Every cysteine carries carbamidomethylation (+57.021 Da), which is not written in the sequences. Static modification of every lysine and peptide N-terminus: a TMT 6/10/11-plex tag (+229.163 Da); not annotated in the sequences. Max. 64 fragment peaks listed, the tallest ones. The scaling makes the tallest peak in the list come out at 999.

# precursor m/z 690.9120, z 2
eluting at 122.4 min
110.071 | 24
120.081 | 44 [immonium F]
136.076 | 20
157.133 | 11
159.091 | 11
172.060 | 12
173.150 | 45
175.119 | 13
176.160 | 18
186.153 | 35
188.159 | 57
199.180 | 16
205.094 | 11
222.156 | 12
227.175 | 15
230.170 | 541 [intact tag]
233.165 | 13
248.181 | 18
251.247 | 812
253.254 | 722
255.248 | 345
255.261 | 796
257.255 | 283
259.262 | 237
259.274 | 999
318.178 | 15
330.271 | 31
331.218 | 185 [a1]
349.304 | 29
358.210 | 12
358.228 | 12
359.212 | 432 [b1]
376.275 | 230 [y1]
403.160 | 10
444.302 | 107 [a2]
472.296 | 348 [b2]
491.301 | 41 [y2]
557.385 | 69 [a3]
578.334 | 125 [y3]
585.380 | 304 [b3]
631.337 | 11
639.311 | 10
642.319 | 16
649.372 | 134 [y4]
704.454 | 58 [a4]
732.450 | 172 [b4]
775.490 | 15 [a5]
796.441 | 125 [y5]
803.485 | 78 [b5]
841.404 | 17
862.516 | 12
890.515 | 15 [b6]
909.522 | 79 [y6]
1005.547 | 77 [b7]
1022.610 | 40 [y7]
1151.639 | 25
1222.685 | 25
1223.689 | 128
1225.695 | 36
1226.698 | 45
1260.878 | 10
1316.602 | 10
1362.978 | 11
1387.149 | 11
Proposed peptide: ELLFASDK
Confidence in the match: 0.99
Mods: only the fixed ones; Monoisotopic mass: 1379.8066 Da; Intensity explained: 39%; Cleavages seen: 7 of 7; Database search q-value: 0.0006; Source protein: fructose-bisphosphate aldolase (G5D8W3); Location: 2-9; Species: Mytilus galloprovincialis; Stretches of unproven order: none

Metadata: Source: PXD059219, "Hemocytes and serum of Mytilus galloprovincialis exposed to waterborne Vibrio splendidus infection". The material is from Mytilus galloprovincialis. Conditions of this sample: run type: fraction series; material: hemocytes; tmt mix: 5 control and 5 Vibrio splendidus infected pools; fraction: high pH fraction 5. Proteins were proteolysed with trypsin. Mass spectrometer: LTQ Orbitrap Elite.